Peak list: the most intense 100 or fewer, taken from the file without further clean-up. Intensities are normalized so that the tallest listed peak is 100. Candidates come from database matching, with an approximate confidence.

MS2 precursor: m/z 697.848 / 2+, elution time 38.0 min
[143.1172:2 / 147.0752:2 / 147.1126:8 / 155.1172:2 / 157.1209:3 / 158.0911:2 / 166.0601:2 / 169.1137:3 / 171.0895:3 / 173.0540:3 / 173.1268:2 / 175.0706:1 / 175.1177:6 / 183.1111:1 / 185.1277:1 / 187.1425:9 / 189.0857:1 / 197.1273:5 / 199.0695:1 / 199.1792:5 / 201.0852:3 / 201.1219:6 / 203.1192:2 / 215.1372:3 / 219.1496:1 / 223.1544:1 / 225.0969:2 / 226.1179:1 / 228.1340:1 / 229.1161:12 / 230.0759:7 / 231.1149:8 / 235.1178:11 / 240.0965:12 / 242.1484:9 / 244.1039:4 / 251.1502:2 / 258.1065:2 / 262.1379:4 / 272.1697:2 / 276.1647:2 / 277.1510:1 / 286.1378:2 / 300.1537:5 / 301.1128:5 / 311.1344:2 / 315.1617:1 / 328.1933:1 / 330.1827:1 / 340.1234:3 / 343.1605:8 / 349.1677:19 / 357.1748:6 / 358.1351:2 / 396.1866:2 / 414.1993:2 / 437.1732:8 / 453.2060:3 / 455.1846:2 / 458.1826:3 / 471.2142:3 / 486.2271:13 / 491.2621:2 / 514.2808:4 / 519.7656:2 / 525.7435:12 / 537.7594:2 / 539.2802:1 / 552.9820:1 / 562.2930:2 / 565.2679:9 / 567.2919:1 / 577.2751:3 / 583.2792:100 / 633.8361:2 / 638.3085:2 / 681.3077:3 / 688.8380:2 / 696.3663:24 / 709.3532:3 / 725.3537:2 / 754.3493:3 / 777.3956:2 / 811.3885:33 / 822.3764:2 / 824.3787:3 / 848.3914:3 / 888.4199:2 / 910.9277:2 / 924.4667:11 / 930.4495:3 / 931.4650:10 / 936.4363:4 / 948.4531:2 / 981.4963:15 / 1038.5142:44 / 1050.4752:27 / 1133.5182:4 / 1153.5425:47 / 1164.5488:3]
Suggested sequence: GALDGGLDIPHSDK
Reliability: 99%
Elemental formula: C59H95N17O22
Monoisotopic mass: 1393.6838 Da
Cleavages seen: 10 of 13
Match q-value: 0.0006
Fragment annotation:
147.1126 → y1 +K
262.1379 → y2 +D
349.1677 → y3 +S
486.2271 → y4 +H
583.2792 → y5 +P
811.3885 → y7 +DI
924.4667 → y8 +L
981.4963 → y9 +G
1038.5142 → y10 +G
519.7656 → y10++
1153.5425 → y11 +D
577.2751 → y11++
242.1484 → b3 +GAL
357.1748 → b4 +D
414.1993 → b5 +G
471.2142 → b6 +G
565.2679 → y5-H2O
396.1866 → b5-H2O
453.2060 → b6-H2O
681.3077 → b8-H2O
688.8380 → p-H2O++
173.0540 → DG internal
185.1277 → AL internal
201.1219 → LD-CO internal
225.0969 → HS internal
228.1340 → GGL internal
229.1161 → LD internal
230.0759 → DGG internal
235.1178 → PH internal
286.1378 → LDG internal
300.1537 → ALD internal
340.1234 → HSD internal
343.1605 → LDGG internal
437.1732 → PHSD internal

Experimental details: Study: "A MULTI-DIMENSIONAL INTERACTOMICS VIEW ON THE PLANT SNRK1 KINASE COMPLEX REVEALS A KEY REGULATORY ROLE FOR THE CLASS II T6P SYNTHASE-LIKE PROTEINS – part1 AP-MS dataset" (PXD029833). The sample originates from Arabidopsis thaliana. Proteolytic enzyme: trypsin.